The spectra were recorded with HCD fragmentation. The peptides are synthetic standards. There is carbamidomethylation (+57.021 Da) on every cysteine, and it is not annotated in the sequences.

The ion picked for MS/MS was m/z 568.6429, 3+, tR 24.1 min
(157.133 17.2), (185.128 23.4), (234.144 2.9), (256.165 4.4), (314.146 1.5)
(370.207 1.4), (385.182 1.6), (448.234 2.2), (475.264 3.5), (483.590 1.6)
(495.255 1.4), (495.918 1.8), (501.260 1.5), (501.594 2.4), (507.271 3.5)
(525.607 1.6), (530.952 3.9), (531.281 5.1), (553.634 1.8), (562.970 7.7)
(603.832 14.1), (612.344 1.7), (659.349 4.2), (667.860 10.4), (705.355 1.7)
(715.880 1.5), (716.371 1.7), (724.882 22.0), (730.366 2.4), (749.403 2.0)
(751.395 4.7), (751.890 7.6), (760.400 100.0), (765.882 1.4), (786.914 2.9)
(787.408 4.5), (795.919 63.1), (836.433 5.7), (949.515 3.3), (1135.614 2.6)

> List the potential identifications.
1. IAANQASVISHQHLSK | confident, 99%

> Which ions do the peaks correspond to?
157.133 is a2, 185.128 is b2, 234.144 is y2, 256.165 is b3, 314.146 is int. ANQ, 370.207 is b4, 385.182 is int. AANQ, 475.264 is y8^2, 483.590 is y13^3, 507.271 is y14^3, 530.952 is y15^3, 531.281 is y15^3 M+1, 562.970 is precursor-NH3^3, 603.832 is y11^2, 612.344 is y5, 659.349 is y12-NH3^2, 667.860 is y12^2, 715.880 is y13-H2O^2, 716.371 is y13-NH3^2, 724.882 is y13^2, 749.403 is y6, 751.395 is y14-H2O^2, 751.890 is y14-NH3^2, 760.400 is y14^2, 786.914 is y15-H2O^2, 787.408 is y15-NH3^2, 795.919 is y15^2, 836.433 is y7, 949.515 is y8, 1135.614 is y10